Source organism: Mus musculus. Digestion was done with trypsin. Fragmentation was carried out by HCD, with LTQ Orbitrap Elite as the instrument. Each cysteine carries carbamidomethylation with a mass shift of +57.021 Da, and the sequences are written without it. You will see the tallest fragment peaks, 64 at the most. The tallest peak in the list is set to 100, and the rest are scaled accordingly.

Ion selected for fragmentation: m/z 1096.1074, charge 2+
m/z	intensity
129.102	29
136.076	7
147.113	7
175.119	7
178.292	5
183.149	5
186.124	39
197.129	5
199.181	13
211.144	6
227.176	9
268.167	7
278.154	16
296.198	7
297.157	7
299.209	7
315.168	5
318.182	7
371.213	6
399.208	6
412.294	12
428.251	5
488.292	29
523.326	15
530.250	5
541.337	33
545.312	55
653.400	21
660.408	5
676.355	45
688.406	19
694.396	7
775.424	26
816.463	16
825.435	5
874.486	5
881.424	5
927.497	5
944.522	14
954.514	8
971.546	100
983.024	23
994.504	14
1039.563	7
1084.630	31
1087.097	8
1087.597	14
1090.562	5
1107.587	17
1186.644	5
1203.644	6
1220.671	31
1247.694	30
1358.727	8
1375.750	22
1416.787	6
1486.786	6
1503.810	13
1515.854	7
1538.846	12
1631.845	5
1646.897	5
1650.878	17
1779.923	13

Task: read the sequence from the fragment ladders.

The uncharged mass of the precursor at m/z 1096.1074 (2+) is 2190.200 Da.

Reading the y ions from the C-terminus, with water plus a proton (19.018) as the start:
y1 147.113: +128.095 = K
y2 278.154: +131.041 = M
y4 488.292: +210.138 = a gap, perhaps L/I + P
y5 545.312: +57.020 = G
y6 676.355: +131.043 = M
y7 775.424: +99.069 = V
y8 874.486: +99.062 = V
y9 971.546: +97.060 = P
y10 1084.630: +113.084 = L/I
y11 1247.694: +163.064 = Y
y12 1375.750: +128.056 = Q
y13 1503.810: +128.060 = Q
y14 1650.878: +147.068 = F
y15 1779.923: +129.045 = E
Subtract the last y ion from the whole peptide (MH+): 411.28 = an unread stretch

b-ion ladder, read starting at the N-terminus, from a single proton (1.007):
b2 227.176: +226.169 = a mass that would fit L/I + L/I
b4 412.294: +185.118 = a gap, perhaps G + K
b5 541.337: +129.043 = E
b6 688.406: +147.069 = F
b7 816.463: +128.057 = Q
b8 944.522: +128.059 = Q
b9 1107.587: +163.065 = Y
b10 1220.671: +113.084 = L/I
b12 1416.787: +196.116 = a gap, perhaps P + V
b13 1515.854: +99.067 = V
b14 1646.897: +131.043 = M

Partial sequence: [gap 226.169][gap 185.118]EFQQYLPVVMG[gap 210.138]MK. L stands for leucine or isoleucine, which have the same mass.

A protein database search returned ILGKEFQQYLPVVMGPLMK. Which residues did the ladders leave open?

The gap of 226.169 is IL, calculated 226.168.
The gap of 185.118 is GK, calculated 185.116.
The gap of 210.138 is PL, calculated 210.137.
Whole peptide: calculated 2190.194 Da, measured 2190.200.

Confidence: confident
Ion assignments: 129.10 y(1)-H2O, 136.08 imm Y, 147.11 y(1), 183.15 int. LP-CO, 186.12 int. GK, 197.13 int. PV, 199.18 a(2), 211.14 int. LP, 227.18 b(2), 268.17 int. GPL, 278.15 y(2), 296.20 int. PVV, 297.16 int. GKE-H2O, 299.21 int. LGK, 315.17 int. GKE, 399.21 int. MGPL, 412.29 b(4), 428.25 int. LGKE, 488.29 y(4), 523.33 b(5)-H2O, 541.34 b(5), 545.31 y(5), 660.41 a(6), 676.36 y(6), 688.41 b(6), 775.42 y(7), 816.46 b(7), 874.49 y(8), 927.50 b(8)-NH3, 944.52 b(8), 954.51 y(16) 2+, 971.55 y(9), 983.02 y(17) 2+, 1039.56 y(18) 2+, 1084.63 y(10), 1087.10 precursor-H2O 2+, 1087.60 precursor-NH3 2+, 1090.56 b(9)-NH3, 1107.59 b(9), 1203.64 b(10)-NH3, 1220.67 b(10), 1247.69 y(11), 1358.73 y(12)-NH3, 1375.75 y(12), 1416.79 b(12), 1486.79 y(13)-NH3, 1503.81 y(13), 1515.85 b(13), 1646.90 b(14), 1650.88 y(14), 1779.92 y(15)